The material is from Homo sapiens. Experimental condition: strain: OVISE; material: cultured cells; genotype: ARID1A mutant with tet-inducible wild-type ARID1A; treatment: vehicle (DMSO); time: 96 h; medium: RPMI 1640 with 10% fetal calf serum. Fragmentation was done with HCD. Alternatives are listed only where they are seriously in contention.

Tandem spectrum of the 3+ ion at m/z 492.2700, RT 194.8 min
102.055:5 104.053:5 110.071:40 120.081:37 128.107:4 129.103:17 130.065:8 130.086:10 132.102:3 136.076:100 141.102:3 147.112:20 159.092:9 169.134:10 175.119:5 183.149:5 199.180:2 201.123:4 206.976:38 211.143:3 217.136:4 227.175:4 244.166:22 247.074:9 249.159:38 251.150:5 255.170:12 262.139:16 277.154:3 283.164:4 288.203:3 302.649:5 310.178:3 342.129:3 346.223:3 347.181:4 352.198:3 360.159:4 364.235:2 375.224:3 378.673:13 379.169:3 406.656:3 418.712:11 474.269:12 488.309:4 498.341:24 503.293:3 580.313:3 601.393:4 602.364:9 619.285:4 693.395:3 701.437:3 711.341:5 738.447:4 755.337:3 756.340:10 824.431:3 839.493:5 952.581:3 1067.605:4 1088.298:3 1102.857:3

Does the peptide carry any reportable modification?
No modification to report.

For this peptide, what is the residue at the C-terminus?
Lysine, symbol K.

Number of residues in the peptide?
12 residues in total.

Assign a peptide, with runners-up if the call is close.
YLMDLTHLILDK (confidence 0.99)

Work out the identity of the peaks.
y1+ 147.112
y2+ 262.139
y3+ 375.224
y4+ 488.309
y5+ 601.393
y6+ 738.447
y7+ 839.493
y8+ 952.581
y9+ 1067.605
b2+ 277.154
y1-H2O+ 129.103
y1-NH3+ 130.086
a2+ 249.159
internal-LI-CO 199.180
internal-LI 227.175
internal-MD 247.074
internal-HL 251.150
internal-LTH 352.198
internal-LMD 360.159
internal-HLI 364.235
M immonium 104.053
H immonium 110.071
Y immonium 136.076